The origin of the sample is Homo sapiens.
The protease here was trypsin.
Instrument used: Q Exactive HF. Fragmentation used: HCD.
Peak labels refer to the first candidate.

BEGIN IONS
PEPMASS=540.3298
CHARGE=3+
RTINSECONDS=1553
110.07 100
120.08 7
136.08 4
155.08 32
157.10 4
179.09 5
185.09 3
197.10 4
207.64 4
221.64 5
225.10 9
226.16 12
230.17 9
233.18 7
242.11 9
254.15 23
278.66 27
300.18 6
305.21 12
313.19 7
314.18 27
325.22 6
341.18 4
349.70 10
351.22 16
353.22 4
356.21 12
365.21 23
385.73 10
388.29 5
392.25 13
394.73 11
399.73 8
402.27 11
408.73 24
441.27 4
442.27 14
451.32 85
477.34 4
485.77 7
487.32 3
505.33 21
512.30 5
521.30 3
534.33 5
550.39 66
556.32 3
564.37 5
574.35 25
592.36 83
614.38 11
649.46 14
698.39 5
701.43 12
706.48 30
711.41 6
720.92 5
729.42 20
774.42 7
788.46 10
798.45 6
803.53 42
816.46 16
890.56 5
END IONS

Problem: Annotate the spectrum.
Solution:
| m/z | ion |
|---|---|
| 110.07 | imm(H) |
| 155.08 | int(PG) |
| 157.10 | int(GV) |
| 185.09 | int(SP) |
| 197.10 | int(SH-CO) |
| 225.10 | int(SH) |
| 242.11 | int(SPG) |
| 254.15 | int(PGV) |
| 305.21 | whole tag |
| 341.18 | int(SPGV) |
| 353.22 | int(PGVV) |
| 356.21 | b4-H2O(2+) |
| 365.21 | b4(2+) |
| 392.25 | b1 |
| 399.73 | b5-H2O(2+) |
| 402.27 | y5(2+) |
| 408.73 | b5(2+) |
| 451.32 | y1 |
| 477.34 | a2 |
| 485.77 | b7(2+) |
| 487.32 | b2-H2O |
| 505.33 | b2 |
| 534.33 | precursor-H2O(3+) |
| 550.39 | y2 |
| 564.37 | a3 |
| 574.35 | b3-H2O |
| 592.36 | b3 |
| 649.46 | y3 |
| 701.43 | a4 |
| 706.48 | y4 |
| 711.41 | b4-H2O |
| 729.42 | b4 |
| 788.46 | a5 |
| 798.45 | b5-H2O |
| 803.53 | y5 |
| 816.46 | b5 |
| 890.56 | y6 |

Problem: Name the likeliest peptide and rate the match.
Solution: (tmtpro)-SLSHSPGVVK(tmtpro)
Match probability: 99%

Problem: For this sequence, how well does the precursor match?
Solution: Computed m/z 540.3306, giving -1.5 ppm error.